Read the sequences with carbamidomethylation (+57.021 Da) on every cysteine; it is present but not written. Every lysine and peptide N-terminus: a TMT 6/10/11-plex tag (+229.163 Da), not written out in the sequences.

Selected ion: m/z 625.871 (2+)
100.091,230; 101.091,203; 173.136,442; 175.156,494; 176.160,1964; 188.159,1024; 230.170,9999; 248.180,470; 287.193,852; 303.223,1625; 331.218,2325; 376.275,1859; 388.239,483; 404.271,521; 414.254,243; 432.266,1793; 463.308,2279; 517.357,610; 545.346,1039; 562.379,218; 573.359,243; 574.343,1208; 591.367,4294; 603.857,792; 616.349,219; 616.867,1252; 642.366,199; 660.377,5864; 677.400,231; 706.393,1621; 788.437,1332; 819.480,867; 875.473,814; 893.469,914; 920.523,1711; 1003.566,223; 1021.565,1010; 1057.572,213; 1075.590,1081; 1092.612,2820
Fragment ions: y1 +K = 376.275, y2 +S = 463.308, y3 +Q = 591.367, y4 +D = 706.393, y5 +L = 819.480, y6 +T = 920.523, b1 +T = 331.218, b2 +T = 432.266, b3 +L = 545.346, b4 +D = 660.377, b5 +Q = 788.437, b6 +S = 875.473, y3-H2O = 573.359, y3-NH3 = 574.343, b2-H2O = 414.254, b4-H2O = 642.366, a1 = 303.223, a2 = 404.271, a3 = 517.357, parent-H2O^2+ = 616.867, whole tag = 230.170
Possible peptides: {"TTLDQSK": "99%"}
Theoretical neutral mass: 1249.7284 Da; Share of listed intensity explained: 75%; Bonds covered: 6 of 6; Protein match: Aminopeptidase N (ANPEP, P15144); Species: Homo sapiens; Order taken from the database: none

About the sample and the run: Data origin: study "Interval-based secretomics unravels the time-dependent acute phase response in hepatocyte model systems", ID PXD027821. Sample species: Homo sapiens. Digestion protease: trypsin. Measurements were performed with Q Exactive as the instrument.